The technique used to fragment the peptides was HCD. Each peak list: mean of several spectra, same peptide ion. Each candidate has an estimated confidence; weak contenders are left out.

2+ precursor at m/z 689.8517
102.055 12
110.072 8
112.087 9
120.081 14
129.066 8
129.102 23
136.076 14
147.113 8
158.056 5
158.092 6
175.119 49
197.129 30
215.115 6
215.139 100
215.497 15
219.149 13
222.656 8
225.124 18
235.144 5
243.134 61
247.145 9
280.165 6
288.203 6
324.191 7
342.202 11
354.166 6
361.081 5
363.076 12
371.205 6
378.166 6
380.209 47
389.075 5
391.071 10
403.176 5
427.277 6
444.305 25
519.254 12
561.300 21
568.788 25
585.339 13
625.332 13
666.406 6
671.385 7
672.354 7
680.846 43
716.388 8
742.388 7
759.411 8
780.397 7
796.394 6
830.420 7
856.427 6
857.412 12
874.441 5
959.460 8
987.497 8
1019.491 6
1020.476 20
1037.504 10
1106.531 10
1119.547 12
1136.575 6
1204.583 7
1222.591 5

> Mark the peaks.
| m/z | ion |
|---|---|
| 175.119 | y1 |
| 444.305 | y3 |
| 759.411 | y6 |
| 380.209 | y6++ |
| 874.441 | y7 |
| 1037.504 | y8 |
| 519.254 | y8++ |
| 1136.575 | y9 |
| 568.788 | y9++ |
| 625.332 | y10++ |
| 243.134 | b2 |
| 342.202 | b3 |
| 1204.583 | b10 |
| 158.092 | y1-NH3 |
| 427.277 | y3-NH3 |
| 742.388 | y6-NH3 |
| 371.205 | y6-H2O++ |
| 856.427 | y7-H2O |
| 857.412 | y7-NH3 |
| 1019.491 | y8-H2O |
| 1020.476 | y8-NH3 |
| 1119.547 | y9-NH3 |
| 225.124 | b2-H2O |
| 324.191 | b3-H2O |
| 102.055 | a1 |
| 215.139 | a2 |
| 680.846 | p-H2O++ |
| 378.166 | VYD internal |
| 112.087 | R-NH3 immonium |
| 136.076 | Y immonium |

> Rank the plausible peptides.
EIVYDEADLRR (prob. 0.98)

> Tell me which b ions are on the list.
b2, b3 and b10.

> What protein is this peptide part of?
Carbamoyl phosphate synthase large chain (carB, P00968), residues 726 to 736.